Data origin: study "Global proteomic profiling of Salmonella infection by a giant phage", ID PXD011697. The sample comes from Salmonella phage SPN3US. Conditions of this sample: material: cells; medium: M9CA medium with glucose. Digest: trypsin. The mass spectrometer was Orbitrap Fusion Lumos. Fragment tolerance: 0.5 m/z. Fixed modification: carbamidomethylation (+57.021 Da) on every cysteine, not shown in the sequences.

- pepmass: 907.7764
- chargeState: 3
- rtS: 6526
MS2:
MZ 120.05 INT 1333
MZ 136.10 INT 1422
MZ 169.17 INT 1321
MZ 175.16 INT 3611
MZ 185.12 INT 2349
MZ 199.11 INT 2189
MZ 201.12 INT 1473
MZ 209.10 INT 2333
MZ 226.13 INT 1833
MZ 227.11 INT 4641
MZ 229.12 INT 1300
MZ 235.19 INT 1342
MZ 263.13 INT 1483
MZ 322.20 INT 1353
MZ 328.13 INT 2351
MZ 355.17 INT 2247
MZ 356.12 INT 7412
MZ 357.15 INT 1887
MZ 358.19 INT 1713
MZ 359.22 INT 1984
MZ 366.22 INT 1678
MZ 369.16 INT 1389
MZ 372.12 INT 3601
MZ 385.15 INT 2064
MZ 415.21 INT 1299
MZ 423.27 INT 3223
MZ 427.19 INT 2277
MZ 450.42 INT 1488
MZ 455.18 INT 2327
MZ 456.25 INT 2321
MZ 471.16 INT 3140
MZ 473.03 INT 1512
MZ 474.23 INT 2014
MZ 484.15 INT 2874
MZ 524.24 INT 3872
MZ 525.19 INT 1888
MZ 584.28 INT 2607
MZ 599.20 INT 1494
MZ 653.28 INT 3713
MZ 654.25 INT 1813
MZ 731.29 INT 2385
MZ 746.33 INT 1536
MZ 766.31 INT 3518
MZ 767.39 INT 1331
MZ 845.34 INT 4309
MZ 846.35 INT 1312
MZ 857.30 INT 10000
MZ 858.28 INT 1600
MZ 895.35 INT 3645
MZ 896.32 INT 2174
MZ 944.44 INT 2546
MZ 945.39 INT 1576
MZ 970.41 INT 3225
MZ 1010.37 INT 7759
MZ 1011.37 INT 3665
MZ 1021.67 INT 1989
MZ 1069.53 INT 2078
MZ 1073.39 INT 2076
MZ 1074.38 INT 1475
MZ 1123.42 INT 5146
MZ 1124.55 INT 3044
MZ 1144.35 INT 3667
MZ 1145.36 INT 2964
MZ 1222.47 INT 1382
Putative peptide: AHYVLM(ox)NVEAPQ(deam)EVIDELETTFR
Est. probability: 55%
Could also be: AHYVLM(ox)N(deam)VEAPQEVIDELETTFR - 30%
Too few site-determining ions to place the modification firmly.
Ions assigned for the first candidate:
120.05 immonium F
136.10 immonium Y
175.16 y(1)
209.10 b(2)
322.20 y(2)
366.22 b(6)²⁺
372.12 b(3)
423.27 y(3)
471.16 b(4)
524.24 y(4)
584.28 b(5)
653.28 y(5)
654.25 y(5) 13C
731.29 b(6)
766.31 y(6)
767.39 y(6) 13C
845.34 b(7)
846.35 b(7) 13C
895.35 y(7)
896.32 y(7) 13C
944.44 b(8)
945.39 b(8) 13C
1010.37 y(8)
1011.37 y(8) 13C
1069.53 y(18)²⁺
1073.39 b(9)
1074.38 b(9) 13C
1123.42 y(9)
1124.55 y(9) 13C
1144.35 b(10)
1145.36 b(10) 13C
1222.47 y(10)